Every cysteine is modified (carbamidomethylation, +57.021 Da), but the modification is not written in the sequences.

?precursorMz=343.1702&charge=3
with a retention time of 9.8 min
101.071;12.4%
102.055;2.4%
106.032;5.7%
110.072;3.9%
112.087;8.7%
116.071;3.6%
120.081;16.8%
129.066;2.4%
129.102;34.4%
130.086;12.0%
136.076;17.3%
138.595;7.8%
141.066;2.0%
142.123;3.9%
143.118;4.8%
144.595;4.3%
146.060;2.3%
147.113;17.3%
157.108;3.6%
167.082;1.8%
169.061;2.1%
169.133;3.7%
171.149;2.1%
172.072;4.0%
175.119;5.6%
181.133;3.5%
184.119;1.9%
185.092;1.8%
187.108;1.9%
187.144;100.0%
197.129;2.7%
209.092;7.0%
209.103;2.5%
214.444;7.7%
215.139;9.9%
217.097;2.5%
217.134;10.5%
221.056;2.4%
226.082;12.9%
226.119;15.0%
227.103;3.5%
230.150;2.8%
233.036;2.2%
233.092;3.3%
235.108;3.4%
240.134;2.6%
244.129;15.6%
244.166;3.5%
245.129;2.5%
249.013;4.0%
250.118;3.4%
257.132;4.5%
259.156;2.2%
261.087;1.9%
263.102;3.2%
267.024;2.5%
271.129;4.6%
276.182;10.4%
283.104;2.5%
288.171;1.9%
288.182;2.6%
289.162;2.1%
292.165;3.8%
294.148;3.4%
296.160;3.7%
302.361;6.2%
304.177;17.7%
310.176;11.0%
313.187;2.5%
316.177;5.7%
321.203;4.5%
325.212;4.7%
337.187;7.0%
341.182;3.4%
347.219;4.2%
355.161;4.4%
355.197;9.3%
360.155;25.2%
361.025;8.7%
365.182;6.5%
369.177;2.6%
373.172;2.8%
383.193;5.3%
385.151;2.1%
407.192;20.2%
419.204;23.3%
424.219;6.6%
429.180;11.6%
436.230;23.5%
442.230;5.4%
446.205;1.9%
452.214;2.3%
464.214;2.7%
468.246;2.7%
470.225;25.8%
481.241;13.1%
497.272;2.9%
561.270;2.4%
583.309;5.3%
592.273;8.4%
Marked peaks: 147.113 y1 | 310.176 y2 | 424.219 y3 | 481.241 y4 | 304.177 b2 | 419.204 b3 | 129.102 y1-H2O | 130.086 y1-NH3 | 292.165 y2-H2O | 407.192 y3-NH3 | 464.214 y4-NH3 | 592.273 y5-NH3 | 276.182 a2 | 101.071 immonium Q | 112.087 immonium R-NH3 | 120.081 immonium F | 136.076 immonium Y
Candidate peptides: {"RFDQGNYK": "99%"}
Mods: none | Calculated mass: 1026.4883 Da | Share of listed intensity explained: 31% | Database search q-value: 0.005 | Precursor neutral mass: 1026.489 Da | Termini: one end was not made by the enzyme

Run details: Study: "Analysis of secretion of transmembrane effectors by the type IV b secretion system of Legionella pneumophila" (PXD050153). Source species: Legionella pneumophila. Sucrose gradient membrane fractionation into 12 fractions, optional 8 M urea extraction, SDS-PAGE, in-gel trypsin/chymotrypsin digestion; Easy-nLC 1200 reversed phase 57 or 87 min gradient, Q Exactive HF data-dependent HCD. The peptides come from proteins digested with trypsin. Fragmentation mode: HCD.